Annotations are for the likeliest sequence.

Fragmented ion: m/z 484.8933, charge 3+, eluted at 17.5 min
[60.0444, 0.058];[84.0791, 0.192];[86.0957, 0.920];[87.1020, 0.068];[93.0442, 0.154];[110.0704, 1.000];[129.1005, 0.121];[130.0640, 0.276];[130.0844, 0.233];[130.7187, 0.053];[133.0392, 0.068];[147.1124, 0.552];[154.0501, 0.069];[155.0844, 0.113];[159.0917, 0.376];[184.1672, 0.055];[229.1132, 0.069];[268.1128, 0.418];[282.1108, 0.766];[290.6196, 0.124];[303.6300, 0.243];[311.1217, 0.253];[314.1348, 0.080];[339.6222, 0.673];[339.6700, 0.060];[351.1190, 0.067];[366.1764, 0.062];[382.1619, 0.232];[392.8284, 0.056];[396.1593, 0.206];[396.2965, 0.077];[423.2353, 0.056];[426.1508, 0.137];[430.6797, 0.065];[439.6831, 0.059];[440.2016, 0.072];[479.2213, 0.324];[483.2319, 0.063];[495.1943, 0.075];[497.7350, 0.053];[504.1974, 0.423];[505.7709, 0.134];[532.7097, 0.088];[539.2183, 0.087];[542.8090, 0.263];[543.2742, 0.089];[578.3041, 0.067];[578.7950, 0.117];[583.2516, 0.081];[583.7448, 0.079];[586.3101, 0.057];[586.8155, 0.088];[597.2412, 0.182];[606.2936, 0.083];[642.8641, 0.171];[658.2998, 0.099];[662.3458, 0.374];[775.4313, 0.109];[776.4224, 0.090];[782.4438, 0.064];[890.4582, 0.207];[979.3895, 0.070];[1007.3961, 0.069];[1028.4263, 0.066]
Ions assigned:
- 147.1124: y1 +K
- 662.3458: y5
- 775.4313: y6 +L
- 890.4582: y7 +D
- 578.3041: y10^2 +AGH
- 658.2998: y11^2 +C[+57.0215]
- 426.1508: b4
- 282.1108: b5^2 +H
- 339.6222: b6^2 +D
- 396.1593: b7^2 +L
- 439.6831: b8^2 +S
- 1007.3961: b9 +E
- 504.1974: b9^2
- 597.2412: b10^2 +W
- 129.1005: y1-H2O
- 130.0844: y1-NH3
- 351.1190: b3-H2O
- 430.6797: b8-H2O^2
- 495.1943: b9-H2O^2
- 479.2213: p-NH3^3
- 366.1764: internal-HDL
- 60.0444: S immonium
- 84.0791: K-NH3 immonium
- 86.0957: L/I immonium
- 110.0704: H immonium
- 159.0917: W immonium
Potential peptides:
  HC[+57.0215]AGHDLSEWLK, probability 0.99
Precursor error: -2.4 ppm | Intensity explained: 63% | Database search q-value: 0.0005 | Species: Equus caballus | Observed mass: 1451.658 Da | Residues whose order the peaks leave open: A3-G4

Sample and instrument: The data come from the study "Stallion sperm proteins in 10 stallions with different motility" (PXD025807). Sample from Equus caballus. Conditions of this sample: material: spermatozoa; method: reversed-phase UHPLC, positive ESI, Q-TOF, auto MS/MS, label-free. The digest was prepared with trypsin. The method of fragmentation was CID.